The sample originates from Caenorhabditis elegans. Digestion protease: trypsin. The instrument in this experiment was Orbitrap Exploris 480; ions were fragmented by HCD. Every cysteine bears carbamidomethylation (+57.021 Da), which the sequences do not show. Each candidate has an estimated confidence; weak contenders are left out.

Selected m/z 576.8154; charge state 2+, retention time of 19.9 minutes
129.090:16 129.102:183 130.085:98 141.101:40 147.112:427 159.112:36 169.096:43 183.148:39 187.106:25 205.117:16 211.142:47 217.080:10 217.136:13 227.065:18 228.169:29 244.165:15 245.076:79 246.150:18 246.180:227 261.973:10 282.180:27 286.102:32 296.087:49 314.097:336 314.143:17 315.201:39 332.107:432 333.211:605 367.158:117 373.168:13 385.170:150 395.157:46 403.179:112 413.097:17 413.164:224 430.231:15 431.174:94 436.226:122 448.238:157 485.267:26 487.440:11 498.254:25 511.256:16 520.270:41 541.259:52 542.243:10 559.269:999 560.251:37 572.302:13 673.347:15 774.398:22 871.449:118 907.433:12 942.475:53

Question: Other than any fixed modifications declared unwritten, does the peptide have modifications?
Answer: Negative.

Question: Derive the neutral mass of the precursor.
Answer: 1151.616 Da, found by subtracting 1.00728 from the m/z and multiplying the difference by 2.

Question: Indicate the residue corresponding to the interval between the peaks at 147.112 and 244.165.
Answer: The two peaks differ by 97.053; this matches proline (P), residue mass 97.053.

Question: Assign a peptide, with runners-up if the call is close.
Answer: LPAPTTSPGSPK
How sure: 99%

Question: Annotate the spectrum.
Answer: 129.10 [y1-H2O], 130.09 [y1-NH3], 147.11 [y1], 183.15 [a2], 211.14 [b2], 244.17 [y2], 282.18 [b3], 436.23 [y9^2], 485.27 [y5], 520.27 [y11^2], 572.30 [y6], 673.35 [y7], 774.40 [y8], 871.45 [y9], 942.48 [y10]

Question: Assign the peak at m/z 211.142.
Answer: Peak m/z 211.142 -> b2: the first 2 residues (LP), charge 1+.

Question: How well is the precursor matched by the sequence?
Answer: Theoretical m/z 576.8166; mass error -2.1 ppm.

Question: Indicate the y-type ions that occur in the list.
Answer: y1, y2, y5, y6, y7, y8, y9, y10 and y11.